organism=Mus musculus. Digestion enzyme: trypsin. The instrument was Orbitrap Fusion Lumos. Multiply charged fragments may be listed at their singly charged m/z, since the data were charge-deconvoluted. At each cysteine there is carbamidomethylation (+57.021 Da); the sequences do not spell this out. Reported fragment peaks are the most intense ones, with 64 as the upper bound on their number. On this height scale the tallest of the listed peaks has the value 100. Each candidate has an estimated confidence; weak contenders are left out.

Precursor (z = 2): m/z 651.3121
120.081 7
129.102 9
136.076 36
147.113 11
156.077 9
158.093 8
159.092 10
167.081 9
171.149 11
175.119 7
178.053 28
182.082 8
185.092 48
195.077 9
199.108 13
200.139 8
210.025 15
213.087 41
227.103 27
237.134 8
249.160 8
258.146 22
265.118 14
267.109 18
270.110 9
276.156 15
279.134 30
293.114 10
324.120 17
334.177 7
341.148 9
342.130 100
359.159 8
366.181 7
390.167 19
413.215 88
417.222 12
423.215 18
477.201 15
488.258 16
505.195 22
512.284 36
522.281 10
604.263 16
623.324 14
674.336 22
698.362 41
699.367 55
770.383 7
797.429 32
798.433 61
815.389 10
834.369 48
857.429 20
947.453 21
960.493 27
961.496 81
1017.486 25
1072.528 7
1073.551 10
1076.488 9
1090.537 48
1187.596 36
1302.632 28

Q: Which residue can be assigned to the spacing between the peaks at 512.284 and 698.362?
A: The residue mass of tryptophan (W) is 186.079, which matches the gap of 186.078.

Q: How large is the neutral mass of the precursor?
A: 1300.610 Da [(m/z − 1.00728) × 2].

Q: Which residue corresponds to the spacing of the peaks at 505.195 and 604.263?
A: The gap amounts to 99.068; the matching residue is valine (V) at residue mass 99.068.

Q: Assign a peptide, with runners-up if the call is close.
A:
#1 DPEYVWVHEK - 0.99

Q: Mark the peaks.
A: 129.102 = y1-H2O, 136.076 = imm(Y), 147.113 = y1, 159.092 = imm(W), 185.092 = a2, 195.077 = b2-H2O, 213.087 = b2, 258.146 = y2-H2O, 276.156 = y2, 324.120 = b3-H2O, 342.130 = b3, 366.181 = internal VHE, 390.167 = internal PEY, 413.215 = y3, 423.215 = internal WVH, 477.201 = a4, 505.195 = b4, 512.284 = y4, 522.281 = internal VWVH, 604.263 = b5, 698.362 = y5, 797.429 = y6, 960.493 = y7

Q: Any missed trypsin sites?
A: No, none.